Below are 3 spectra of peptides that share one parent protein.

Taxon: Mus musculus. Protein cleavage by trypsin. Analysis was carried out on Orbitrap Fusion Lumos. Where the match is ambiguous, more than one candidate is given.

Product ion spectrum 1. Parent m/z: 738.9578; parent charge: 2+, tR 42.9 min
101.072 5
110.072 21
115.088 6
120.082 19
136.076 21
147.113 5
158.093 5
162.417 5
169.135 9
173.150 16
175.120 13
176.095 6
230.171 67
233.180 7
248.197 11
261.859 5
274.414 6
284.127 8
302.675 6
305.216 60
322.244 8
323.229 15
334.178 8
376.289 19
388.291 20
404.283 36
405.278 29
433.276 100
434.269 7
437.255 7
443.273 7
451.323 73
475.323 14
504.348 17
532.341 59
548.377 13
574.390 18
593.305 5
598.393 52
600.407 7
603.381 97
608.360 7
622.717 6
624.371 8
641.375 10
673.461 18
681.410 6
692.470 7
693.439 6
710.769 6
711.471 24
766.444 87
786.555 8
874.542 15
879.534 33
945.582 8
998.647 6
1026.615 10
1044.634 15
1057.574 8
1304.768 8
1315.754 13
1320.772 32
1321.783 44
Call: [+304.2071]-QVAYIFK[+304.2071] (almost certain)
Assigned peaks:
- imm Q, 101.072
- imm F, 120.082
- imm Y, 136.076
- whole tag, 305.216
- int(VAY), 334.178
- a1, 405.278
- b1, 433.276
- y1, 451.323
- a2, 504.348
- b2, 532.341
- y2, 598.393
- b3, 603.381
- y3, 711.471
- b4, 766.444
- y4, 874.542
- b5, 879.534
- y5, 945.582
- b6, 1026.615
- y6, 1044.634

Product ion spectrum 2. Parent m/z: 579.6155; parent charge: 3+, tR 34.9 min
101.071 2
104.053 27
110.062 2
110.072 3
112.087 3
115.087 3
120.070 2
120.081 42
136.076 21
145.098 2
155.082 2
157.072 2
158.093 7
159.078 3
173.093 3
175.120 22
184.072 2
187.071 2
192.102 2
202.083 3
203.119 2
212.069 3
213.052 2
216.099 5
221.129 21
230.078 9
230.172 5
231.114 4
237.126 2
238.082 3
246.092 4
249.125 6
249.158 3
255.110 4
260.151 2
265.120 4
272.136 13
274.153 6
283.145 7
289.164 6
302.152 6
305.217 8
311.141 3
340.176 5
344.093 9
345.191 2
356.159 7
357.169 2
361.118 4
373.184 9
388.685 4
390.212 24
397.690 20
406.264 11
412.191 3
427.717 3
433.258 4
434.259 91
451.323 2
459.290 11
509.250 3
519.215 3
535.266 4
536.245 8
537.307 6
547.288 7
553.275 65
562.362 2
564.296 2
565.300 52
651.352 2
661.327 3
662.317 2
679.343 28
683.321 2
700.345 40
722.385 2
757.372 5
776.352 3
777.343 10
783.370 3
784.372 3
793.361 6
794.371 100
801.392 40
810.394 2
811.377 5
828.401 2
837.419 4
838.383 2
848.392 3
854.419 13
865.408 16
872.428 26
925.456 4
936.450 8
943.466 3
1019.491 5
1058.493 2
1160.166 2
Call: [+304.2071]-EMNDAATFYTNR (almost certain)
Assigned peaks:
- imm M, 104.053
- imm R-NH3, 112.087
- imm F, 120.081
- imm Y, 136.076
- int(AT-CO), 145.098
- int(AT-H2O), 155.082
- y1-NH3, 158.093
- int(DA-CO), 159.078
- int(AT), 173.093
- y1, 175.120
- int(DA), 187.071
- int(ND-CO), 202.083
- int(TN), 216.099
- int(TF-CO), 221.129
- int(ND), 230.078
- int(TF-H2O), 231.114
- int(YT-CO), 237.126
- int(MN), 246.092
- int(TF), 249.125
- int(YT), 265.120
- y2-NH3, 272.136
- int(FY-CO), 283.145
- y2, 289.164
- whole tag, 305.217
- int(FY), 311.141
- int(MND), 361.118
- y3-NH3, 373.184
- y3, 390.212
- a1, 406.264
- int(TFY), 412.191
- y7-H2O++, 427.717
- b1, 434.259
- y4-H2O, 535.266
- y4-NH3, 536.245
- a2, 537.307
- b2-H2O, 547.288
- y4, 553.275
- b2, 565.300
- a3, 651.352
- b3-H2O, 661.327
- b3-NH3, 662.317
- b3, 679.343
- y5-NH3, 683.321
- y5, 700.345
- b4-H2O, 776.352
- b4-NH3, 777.343
- y6-NH3, 784.372
- b4, 794.371
- y6, 801.392
- y7-H2O, 854.419
- b5, 865.408
- y7, 872.428
- y8-H2O, 925.456
- b6, 936.450
- y8, 943.466
- b7-H2O, 1019.491
- y9, 1058.493

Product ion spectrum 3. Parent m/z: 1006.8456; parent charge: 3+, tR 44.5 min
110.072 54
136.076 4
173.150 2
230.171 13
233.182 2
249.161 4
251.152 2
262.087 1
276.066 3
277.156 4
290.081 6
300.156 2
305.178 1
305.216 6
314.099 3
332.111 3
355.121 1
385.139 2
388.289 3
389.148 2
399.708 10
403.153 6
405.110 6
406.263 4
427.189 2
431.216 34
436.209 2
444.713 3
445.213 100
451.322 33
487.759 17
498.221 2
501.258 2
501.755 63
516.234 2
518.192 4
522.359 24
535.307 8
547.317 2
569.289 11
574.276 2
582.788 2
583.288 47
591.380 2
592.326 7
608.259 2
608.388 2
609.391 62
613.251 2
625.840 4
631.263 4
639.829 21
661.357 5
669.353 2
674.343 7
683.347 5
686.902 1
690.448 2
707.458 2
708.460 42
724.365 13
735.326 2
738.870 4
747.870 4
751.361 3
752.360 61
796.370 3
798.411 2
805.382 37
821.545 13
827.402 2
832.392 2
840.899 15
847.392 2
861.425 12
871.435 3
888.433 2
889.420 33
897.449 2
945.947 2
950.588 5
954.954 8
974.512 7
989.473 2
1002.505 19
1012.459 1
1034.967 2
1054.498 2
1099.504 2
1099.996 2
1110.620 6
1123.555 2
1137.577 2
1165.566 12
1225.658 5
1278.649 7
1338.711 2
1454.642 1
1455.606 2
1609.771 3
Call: [+304.2071]-TEGC[+57.0215]HLYLSEDALDC[+57.0215]EIVSAK[+304.2071] (almost certain)
Assigned peaks:
- imm H, 110.072
- imm Y, 136.076
- int(LY-CO), 249.161
- int(HL), 251.152
- int(C[+57.0215]E-CO), 262.087
- int(DC[+57.0215]), 276.066
- int(LY), 277.156
- int(C[+57.0215]E), 290.081
- int(DAL), 300.156
- whole tag, 305.216
- int(SED-H2O), 314.099
- int(SED), 332.111
- int(GC[+57.0215]H), 355.121
- int(LDC[+57.0215]), 389.148
- int(DC[+57.0215]E), 405.110
- b1, 406.263
- b5-H2O++, 436.209
- b5++, 445.213
- y1, 451.322
- b6++, 501.755
- int(LDC[+57.0215]E), 518.192
- y2, 522.359
- b2, 535.307
- b7-H2O++, 574.276
- b7++, 583.288
- y3-H2O, 591.380
- b3, 592.326
- y3, 609.391
- b8++, 639.829
- y9-NH3++, 661.357
- b9-H2O++, 674.343
- b9++, 683.347
- y4-H2O, 690.448
- y4, 708.460
- a4, 724.365
- b10++, 747.870
- b4, 752.360
- b11-H2O++, 796.370
- b11++, 805.382
- y5, 821.545
- b12++, 840.899
- a5, 861.425
- b13-H2O++, 888.433
- b5, 889.420
- b13++, 897.449
- b14-H2O++, 945.947
- y6, 950.588
- b14++, 954.954
- a6, 974.512
- b6, 1002.505
- b15++, 1034.967
- y7, 1110.620
- a7, 1137.577
- b7, 1165.566
- y8, 1225.658
- b8, 1278.649

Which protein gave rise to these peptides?
Adenylyl cyclase-associated protein 2 (Cap2, Q9CYT6).

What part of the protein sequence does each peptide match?
EMNDAATFYTNR (158-169), QVAYIFK (351-357), TEGCHLYLSEDALDCEIVSAK (415-435).

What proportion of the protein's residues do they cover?
8% coverage, from 40 of 476 residues.